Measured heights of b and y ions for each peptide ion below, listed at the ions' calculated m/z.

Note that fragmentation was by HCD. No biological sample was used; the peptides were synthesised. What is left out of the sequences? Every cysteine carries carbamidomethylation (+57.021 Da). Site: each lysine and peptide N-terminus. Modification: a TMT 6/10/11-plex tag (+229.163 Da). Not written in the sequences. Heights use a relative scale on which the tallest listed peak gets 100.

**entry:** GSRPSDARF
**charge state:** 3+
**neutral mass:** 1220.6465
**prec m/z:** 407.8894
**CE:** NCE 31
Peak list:
166.086 8.0 (y1)
265.666 28.0 (b3²⁺)
287.192 5.0 (b1)
314.192 2.0 (b4²⁺)
322.187 1.0 (y2)
346.672 8.0 (y6²⁺)
357.708 2.0 (b5²⁺)
374.224 11.0 (b2)
393.224 66.0 (y3)
415.222 100.0 (b6²⁺)
450.740 9.0 (b7²⁺)
508.251 14.0 (y4)
595.283 17.0 (y5)
692.336 37.0 (y6)

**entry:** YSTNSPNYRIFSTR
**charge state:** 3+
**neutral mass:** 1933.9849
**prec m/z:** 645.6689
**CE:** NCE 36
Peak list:
175.119 100.0 (y1)
276.167 8.3 (y2)
363.199 16.7 (y3)
393.234 25.0 (b1)
471.761 12.5 (y7²⁺)
480.266 45.8 (b2)
510.267 33.3 (y4)
577.309 16.7 (y9²⁺)
581.313 33.3 (b3)
620.825 12.5 (y10²⁺)
623.351 45.8 (y5)
656.828 25.0 (b9²⁺)
677.847 12.5 (y11²⁺)
695.356 70.8 (b4)
713.370 12.5 (b10²⁺)
728.371 12.5 (y12²⁺)
771.887 45.8 (y13²⁺)
782.388 66.7 (b5)
786.904 12.5 (b11²⁺)
830.420 25.0 (b12²⁺)
880.944 45.8 (b13²⁺)
942.516 8.3 (y7)
993.484 20.8 (b7)

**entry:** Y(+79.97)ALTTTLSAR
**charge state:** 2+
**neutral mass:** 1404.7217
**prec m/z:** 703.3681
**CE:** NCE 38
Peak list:
175.119 100.0 (y1)
246.156 19.0 (y2)
333.188 29.0 (y3)
431.753 2.0 (y8²⁺)
446.272 18.0 (y4)
473.200 42.0 (b1)
544.237 31.0 (b2)
547.320 18.0 (y5)
648.367 21.0 (y6)
657.321 38.0 (b3)
749.415 22.0 (y7)
758.369 19.0 (b4)
859.416 9.0 (b5)
862.499 15.0 (y8)
933.536 25.0 (y9)
960.464 7.0 (b6)
1073.548 3.0 (b7)
1160.580 3.0 (b8)
1231.617 11.0 (b9)

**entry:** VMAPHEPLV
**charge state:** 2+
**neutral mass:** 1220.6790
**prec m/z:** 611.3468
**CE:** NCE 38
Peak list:
231.170 20.0 (y2)
328.223 29.0 (y3)
329.239 12.0 (b1)
383.218 45.0 (b5²⁺)
447.231 1.0 (y8²⁺)
447.739 35.0 (b6²⁺)
460.279 27.0 (b2)
496.265 32.0 (b7²⁺)
531.316 100.0 (b3)
552.807 4.0 (b8²⁺)
628.369 19.0 (b4)
765.428 22.0 (b5)
893.455 1.0 (y8)
894.471 19.0 (b6)

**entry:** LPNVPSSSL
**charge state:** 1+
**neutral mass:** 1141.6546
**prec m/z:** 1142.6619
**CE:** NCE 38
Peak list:
219.134 4.0 (y2)
306.166 4.0 (y3)
343.254 100.0 (b1)
393.198 3.0 (y4)
440.307 6.0 (b2)
490.251 36.0 (y5)
554.350 65.0 (b3)
589.319 4.0 (y6)
653.418 22.0 (b4)
800.415 3.0 (y8)
837.503 1.0 (b6)

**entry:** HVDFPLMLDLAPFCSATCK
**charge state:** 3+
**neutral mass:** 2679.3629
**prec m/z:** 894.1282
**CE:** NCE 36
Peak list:
291.166 3.0 (b3²⁺)
364.700 15.0 (b4²⁺)
367.229 15.0 (b1)
376.276 65.0 (y1)
413.226 100.0 (b5²⁺)
466.298 14.0 (b2)
469.768 82.0 (b6²⁺)
478.231 4.0 (y6²⁺)
535.289 21.0 (b7²⁺)
536.306 31.0 (y2)
581.324 55.0 (b3)
591.831 4.0 (b8²⁺)
600.291 22.0 (y8²⁺)
637.354 44.0 (y3)
649.344 40.0 (b9²⁺)
708.391 23.0 (y4)
728.393 94.0 (b4)
795.423 40.0 (y5)
825.446 8.0 (b5)
938.530 52.0 (b6)
955.454 31.0 (y6)
1069.570 22.0 (b7)
1102.522 13.0 (y7)
1199.575 85.0 (y8)
1270.612 11.0 (y9)
1297.681 46.0 (b9)
1410.765 9.0 (b10)
1481.802 8.0 (b11)

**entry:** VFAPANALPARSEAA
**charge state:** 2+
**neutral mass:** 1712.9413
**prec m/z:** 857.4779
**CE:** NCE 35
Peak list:
161.092 1.0 (y2)
329.239 100.0 (b1)
476.307 95.0 (b2)
533.268 5.0 (y5)
547.344 91.0 (b3)
584.309 2.0 (y12²⁺)
644.397 5.0 (b4)
669.398 13.0 (b11²⁺)
701.358 32.0 (y7)
712.914 2.0 (b12²⁺)
715.434 10.0 (b5)
777.435 19.0 (b13²⁺)
812.954 13.0 (b14²⁺)
814.442 12.0 (y8)
829.477 16.0 (b6)
885.479 11.0 (y9)
900.514 25.0 (b7)
999.522 8.0 (y10)
1013.598 24.0 (b8)
1070.559 6.0 (y11)
1167.612 85.0 (y12)
1238.649 26.0 (y13)
1385.717 55.0 (y14)

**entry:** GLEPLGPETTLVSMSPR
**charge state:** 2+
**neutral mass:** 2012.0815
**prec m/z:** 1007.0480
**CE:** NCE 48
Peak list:
175.119 15.0 (y1)
272.172 20.0 (y2)
287.192 100.0 (b1)
359.204 6.0 (y3)
400.276 52.0 (b2)
490.244 7.0 (y4)
496.266 1.0 (y9²⁺)
529.318 58.0 (b3)
577.276 10.0 (y5)
626.371 15.0 (b4)
676.345 5.0 (y6)
739.455 19.0 (b5)
789.429 4.0 (y7)
796.477 23.0 (b6)
890.476 4.0 (y8)
991.524 6.0 (y9)
1022.572 3.0 (b8)
1123.620 2.0 (b9)
1217.620 3.0 (y11)
1274.641 3.0 (y12)
1387.725 1.0 (y13)
1484.778 4.0 (y14)

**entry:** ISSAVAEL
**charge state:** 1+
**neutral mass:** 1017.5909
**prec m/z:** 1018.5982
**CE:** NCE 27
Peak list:
332.182 1.0 (y3)
343.254 35.0 (b1)
430.286 17.0 (b2)
517.318 18.0 (b3)
588.355 58.0 (b4)
676.351 2.0 (y7)
687.424 100.0 (b5)
758.461 63.0 (b6)
887.504 76.0 (b7)